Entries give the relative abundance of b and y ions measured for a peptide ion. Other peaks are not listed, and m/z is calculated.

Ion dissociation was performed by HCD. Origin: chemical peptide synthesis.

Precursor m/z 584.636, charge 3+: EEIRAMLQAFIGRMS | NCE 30
m=106.050 i=12 (y1)
m=282.152 i=13 (y5^2)
m=355.686 i=6 (y6^2)
m=450.213 i=82 (y4)
m=486.253 i=18 (b8^2)
m=521.771 i=8 (b9^2)
m=563.297 i=100 (y5)
m=710.365 i=71 (y6)
m=730.355 i=19 (b6)
m=747.408 i=8 (y13^2)
m=781.403 i=65 (y7)
m=843.439 i=39 (b7)
m=909.461 i=17 (y8)
m=971.498 i=18 (b8)
m=1042.535 i=24 (b9)
m=1189.603 i=6 (b10)

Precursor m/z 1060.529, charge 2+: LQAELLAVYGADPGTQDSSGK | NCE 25
m=147.113 i=1 (y1)
m=204.134 i=4 (y2)
m=242.150 i=4 (b2)
m=291.166 i=5 (y3)
m=313.187 i=4 (b3)
m=378.198 i=5 (y4)
m=442.230 i=11 (b4)
m=493.225 i=7 (y5)
m=555.314 i=31 (b5)
m=621.284 i=6 (y6)
m=668.398 i=34 (b6)
m=722.332 i=2 (y7)
m=739.435 i=52 (b7)
m=779.353 i=3 (y8)
m=838.503 i=47 (b8)
m=876.406 i=100 (y9)
m=991.433 i=24 (y10)
m=1001.567 i=15 (b9)
m=1058.588 i=6 (b10)
m=1062.470 i=14 (y11)
m=1119.491 i=61 (y12)
m=1129.625 i=4 (b11)
m=1244.652 i=6 (b12)
m=1282.555 i=68 (y13)
m=1381.623 i=26 (y14)
m=1452.660 i=27 (y15)
m=1565.744 i=9 (y16)
m=1678.828 i=2 (y17)

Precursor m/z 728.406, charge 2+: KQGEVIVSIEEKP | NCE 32
m=116.071 i=100 (y1)
m=244.166 i=73 (y2)
m=257.161 i=31 (b2)
m=421.243 i=14 (b8^2)
m=443.225 i=13 (b4)
m=502.251 i=20 (y4)
m=542.293 i=64 (b5)
m=542.306 i=64 (b10^2)
m=615.335 i=18 (y5)
m=655.377 i=71 (b6)
m=702.367 i=22 (y6)
m=754.446 i=89 (b7)
m=841.478 i=65 (b8)
m=914.519 i=14 (y8)
m=954.562 i=47 (b9)
m=1083.604 i=55 (b10)
m=1199.652 i=22 (y11)
m=1212.647 i=63 (b11)

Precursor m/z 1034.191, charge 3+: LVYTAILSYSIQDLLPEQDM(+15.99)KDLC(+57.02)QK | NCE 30
m=147.113 i=9 (y1)
m=213.160 i=48 (b2)
m=275.171 i=7 (y2)
m=376.223 i=15 (b3)
m=435.202 i=23 (y3)
m=477.271 i=13 (b4)
m=548.308 i=49 (b5)
m=591.268 i=3 (y9^2)
m=661.392 i=30 (b6)
m=663.313 i=13 (y5)
m=704.316 i=38 (y11^2)
m=760.858 i=11 (y12^2)
m=774.476 i=15 (b7)
m=791.408 i=9 (y6)
m=817.400 i=4 (y13^2)
m=874.913 i=5 (y14^2)
m=938.443 i=18 (y7)
m=938.943 i=7 (y15^2)
m=995.485 i=6 (y16^2)
m=1039.001 i=16 (y17^2)
m=1053.470 i=11 (y8)
m=1120.532 i=16 (y18^2)
m=1164.048 i=37 (y19^2)
m=1181.529 i=3 (y9)
m=1220.590 i=33 (y20^2)
m=1277.132 i=17 (y21^2)
m=1277.143 i=17 (b22^2)
m=1312.651 i=3 (y22^2)
m=1407.624 i=100 (y11)
m=1520.708 i=12 (y12)
m=1748.819 i=3 (y14)

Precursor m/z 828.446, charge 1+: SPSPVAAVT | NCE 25
m=185.092 i=3 (b2)
m=219.134 i=1 (y2)
m=272.124 i=3 (b3)
m=290.171 i=1 (y3)
m=361.208 i=1 (y4)
m=369.177 i=3 (b4)
m=468.245 i=25 (b5)
m=539.282 i=33 (b6)
m=557.329 i=32 (y6)
m=610.320 i=66 (b7)
m=644.361 i=6 (y7)
m=709.388 i=100 (b8)
m=741.414 i=2 (y8)